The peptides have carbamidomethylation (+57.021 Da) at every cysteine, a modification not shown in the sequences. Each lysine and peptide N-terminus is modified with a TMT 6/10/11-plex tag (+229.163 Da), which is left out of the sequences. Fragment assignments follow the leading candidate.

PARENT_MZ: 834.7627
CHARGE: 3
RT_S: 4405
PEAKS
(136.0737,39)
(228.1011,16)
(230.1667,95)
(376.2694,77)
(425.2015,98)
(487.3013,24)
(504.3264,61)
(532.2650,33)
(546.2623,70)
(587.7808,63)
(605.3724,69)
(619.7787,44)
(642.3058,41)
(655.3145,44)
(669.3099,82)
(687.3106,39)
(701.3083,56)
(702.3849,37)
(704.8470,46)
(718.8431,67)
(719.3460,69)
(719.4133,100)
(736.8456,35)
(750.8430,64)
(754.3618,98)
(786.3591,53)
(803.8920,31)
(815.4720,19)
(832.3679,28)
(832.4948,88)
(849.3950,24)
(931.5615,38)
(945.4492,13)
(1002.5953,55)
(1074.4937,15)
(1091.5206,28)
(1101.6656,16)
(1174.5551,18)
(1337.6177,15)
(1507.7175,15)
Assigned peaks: 136.0737 imm Y, 230.1667 cleaved tag, 376.2694 y1, 425.2015 b5²⁺, 487.3013 y2-NH3, 504.3264 y2, 546.2623 b7²⁺, 605.3724 y3, 619.7787 b8²⁺, 701.3083 b9²⁺, 702.3849 y4-NH3, 719.4133 y4, 750.8430 b10²⁺, 786.3591 b11²⁺, 815.4720 y5-NH3, 832.3679 b5-NH3, 832.4948 y5, 849.3950 b5, 931.5615 y6, 945.4492 b6-NH3, 1002.5953 y7, 1074.4937 b7-NH3, 1091.5206 b7, 1101.6656 y8, 1174.5551 b8-CH4SO, 1337.6177 b9-CH4SO, 1507.7175 b11-CH4SO
Proposed sequence: SCRTDLEM[Oxidation]YVAVLNTQK [secure]
Modified residues: oxidation on M8 | Formula: C101[13C]8H182N26[15N]2O34S2 | Calculated mass: 2501.3024 Da | Intensity explained: 65% | Backbone bonds with an ion: 11 of 16 | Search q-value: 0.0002 | Source protein: Rab GTPase-binding effector protein 1 (Rabep1, O35551) | Neutral mass: 2501.266 Da | Order taken from the database: S1-D5, L6-E7

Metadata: The analysed material came from Mus musculus. Experimental condition: run type: fraction series; material: striatum; mixed conditions: vehicle + L-dopa and sitagliptin + L-dopa; fraction: fraction 11. Cleavage enzyme: trypsin. Peptides were fragmented with HCD and the spectra were recorded on Orbitrap Exploris 240.